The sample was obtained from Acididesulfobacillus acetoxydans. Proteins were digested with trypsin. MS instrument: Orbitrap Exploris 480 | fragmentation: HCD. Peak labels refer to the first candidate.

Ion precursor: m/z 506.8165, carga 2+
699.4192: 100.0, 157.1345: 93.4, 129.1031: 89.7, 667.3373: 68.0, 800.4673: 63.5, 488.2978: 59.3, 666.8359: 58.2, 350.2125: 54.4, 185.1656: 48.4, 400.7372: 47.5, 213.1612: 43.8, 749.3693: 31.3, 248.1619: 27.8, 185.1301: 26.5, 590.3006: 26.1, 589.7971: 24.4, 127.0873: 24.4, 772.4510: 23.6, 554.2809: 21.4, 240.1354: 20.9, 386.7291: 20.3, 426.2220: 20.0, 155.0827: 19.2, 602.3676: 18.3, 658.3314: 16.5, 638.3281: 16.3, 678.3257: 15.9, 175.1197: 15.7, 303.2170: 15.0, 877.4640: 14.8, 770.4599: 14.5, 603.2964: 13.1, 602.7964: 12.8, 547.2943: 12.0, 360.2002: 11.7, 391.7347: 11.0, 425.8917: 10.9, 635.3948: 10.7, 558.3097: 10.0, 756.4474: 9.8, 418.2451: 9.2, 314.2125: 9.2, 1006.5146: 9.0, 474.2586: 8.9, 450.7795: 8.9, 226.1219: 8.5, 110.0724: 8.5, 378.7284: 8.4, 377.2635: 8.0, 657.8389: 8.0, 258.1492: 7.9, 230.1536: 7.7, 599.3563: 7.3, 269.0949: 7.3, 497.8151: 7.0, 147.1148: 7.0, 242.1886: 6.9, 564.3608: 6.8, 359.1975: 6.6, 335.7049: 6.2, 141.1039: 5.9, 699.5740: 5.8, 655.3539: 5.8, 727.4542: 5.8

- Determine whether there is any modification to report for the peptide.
  The answer is no.

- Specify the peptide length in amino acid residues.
  9 residues in total.

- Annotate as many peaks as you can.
  175.1197: y1 +R, 602.3676: y5, 699.4192: y6 +P, 350.2125: y6^2+, 800.4673: y7 +T, 400.7372: y7^2+, 213.1612: b2 +LV, 314.2125: b3 +T, 391.7347: y7-H2O^2+, 185.1656: a2

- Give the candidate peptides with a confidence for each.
  LVTPGEKIR [fairly confident]
Another precursor seems to contribute: ALGPATEKAMEDRK/3 at m/z 506.27, with 147.1148: y1, 185.1301: b2, 303.2170: y2, 418.2451: y3, 678.3257: y5, 749.3693: y6, 877.4640: y7